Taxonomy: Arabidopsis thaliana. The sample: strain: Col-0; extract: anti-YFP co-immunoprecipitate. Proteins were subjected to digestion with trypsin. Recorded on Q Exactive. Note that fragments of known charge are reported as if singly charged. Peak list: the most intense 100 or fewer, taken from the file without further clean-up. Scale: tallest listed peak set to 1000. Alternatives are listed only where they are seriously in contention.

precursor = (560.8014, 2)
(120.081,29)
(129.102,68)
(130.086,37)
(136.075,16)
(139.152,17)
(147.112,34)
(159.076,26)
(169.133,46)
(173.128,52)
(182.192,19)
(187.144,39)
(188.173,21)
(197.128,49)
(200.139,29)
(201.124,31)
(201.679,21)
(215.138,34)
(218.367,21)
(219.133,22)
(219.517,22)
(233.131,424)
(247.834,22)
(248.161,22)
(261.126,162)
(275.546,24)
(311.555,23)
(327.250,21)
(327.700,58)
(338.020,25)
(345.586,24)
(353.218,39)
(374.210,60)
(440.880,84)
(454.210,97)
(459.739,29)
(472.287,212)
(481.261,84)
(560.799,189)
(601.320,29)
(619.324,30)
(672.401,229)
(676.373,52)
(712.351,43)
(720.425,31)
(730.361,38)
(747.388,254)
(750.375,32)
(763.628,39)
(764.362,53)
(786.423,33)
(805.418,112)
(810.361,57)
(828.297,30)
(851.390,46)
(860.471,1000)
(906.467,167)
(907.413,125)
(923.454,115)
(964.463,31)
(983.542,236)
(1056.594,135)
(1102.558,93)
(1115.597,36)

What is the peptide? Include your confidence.
#1 M[Oxidation]IIQEELTK (prob. 0.98)

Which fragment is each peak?
129.102 y1-18, 130.086 y1-17, 147.112 y1, 187.144 LT-28 internal, 197.128 b2-64, 215.138 LT internal, 233.131 a2, 248.161 y2, 261.126 b2, 374.210 b3, 560.799 parent^2, 601.320 y5-18, 619.324 y5, 730.361 y6-17, 747.388 y6, 860.471 y7

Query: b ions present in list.
b2 and b3.

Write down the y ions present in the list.
y1, y2, y5, y6 and y7.

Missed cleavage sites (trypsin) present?
No missed cleavages.